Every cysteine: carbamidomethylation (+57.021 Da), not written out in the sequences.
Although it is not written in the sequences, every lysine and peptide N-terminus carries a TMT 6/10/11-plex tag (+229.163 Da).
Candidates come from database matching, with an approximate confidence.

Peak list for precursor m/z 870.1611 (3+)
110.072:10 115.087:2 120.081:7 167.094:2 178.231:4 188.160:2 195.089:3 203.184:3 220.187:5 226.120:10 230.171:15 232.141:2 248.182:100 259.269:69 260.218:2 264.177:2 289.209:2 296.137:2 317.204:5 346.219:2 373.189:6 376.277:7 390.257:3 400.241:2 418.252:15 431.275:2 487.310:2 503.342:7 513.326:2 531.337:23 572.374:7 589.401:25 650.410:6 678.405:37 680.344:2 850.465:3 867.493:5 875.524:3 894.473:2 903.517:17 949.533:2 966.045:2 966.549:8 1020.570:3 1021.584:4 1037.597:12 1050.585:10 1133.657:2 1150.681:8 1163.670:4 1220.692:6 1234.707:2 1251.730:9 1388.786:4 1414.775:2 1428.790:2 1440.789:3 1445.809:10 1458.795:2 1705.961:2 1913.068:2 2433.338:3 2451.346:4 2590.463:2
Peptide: STIFPQFIGHTIAVYDGRK (firm, 99%)
Modified residues: only the fixed ones
Molecular formula: C116[13C]8H192N28[15N]2O31
Theoretical neutral mass: 2607.4579 Da
Matched intensity: 58%
Bonds covered: 14 of 18
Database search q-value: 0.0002
Identified fragments:
m/z 110.072: Imm-H
m/z 120.081: Imm-F
m/z 167.094: internal-GH-CO
m/z 195.089: internal-GH
m/z 226.120: internal-PQ
m/z 230.171: tag ion
m/z 289.209: a(1)+
m/z 296.137: internal-GHT
m/z 317.204: b(1)+
m/z 373.189: internal-FPQ
m/z 376.277: y(1)+
m/z 390.257: a(2)+
m/z 400.241: b(2)-H2O+
m/z 418.252: b(2)+
m/z 503.342: a(3)+
m/z 513.326: b(3)-H2O+
m/z 531.337: b(3)+
m/z 572.374: y(3)-NH3+
m/z 589.401: y(3)+
m/z 650.410: a(4)+
m/z 678.405: b(4)+
m/z 850.465: y(5)-NH3+
m/z 867.493: y(5)+
m/z 875.524: a(6)+
m/z 903.517: b(6)+
m/z 949.533: y(6)-NH3+
m/z 966.045: y(15)++
m/z 1020.570: y(7)-NH3+
m/z 1037.597: y(7)+
m/z 1050.585: b(7)+
m/z 1133.657: y(8)-NH3+
m/z 1150.681: y(8)+
m/z 1163.670: b(8)+
m/z 1220.692: b(9)+
m/z 1234.707: y(9)-NH3+
m/z 1251.730: y(9)+
m/z 1388.786: y(10)+
m/z 1428.790: y(11)-NH3+
m/z 1440.789: b(11)-H2O+
m/z 1445.809: y(11)+
m/z 1458.795: b(11)+
m/z 1705.961: y(13)+
m/z 1913.068: y(15)-H2O+

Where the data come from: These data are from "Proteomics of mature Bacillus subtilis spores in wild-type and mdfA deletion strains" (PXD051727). Species of origin: Bacillus subtilis PY79. Recorded for this sample: strain: PY79; material: mature spores; extract: high pH reversed-phase peptide fraction; fraction: 8. The protease here was trypsin. Source instrument: Orbitrap Fusion.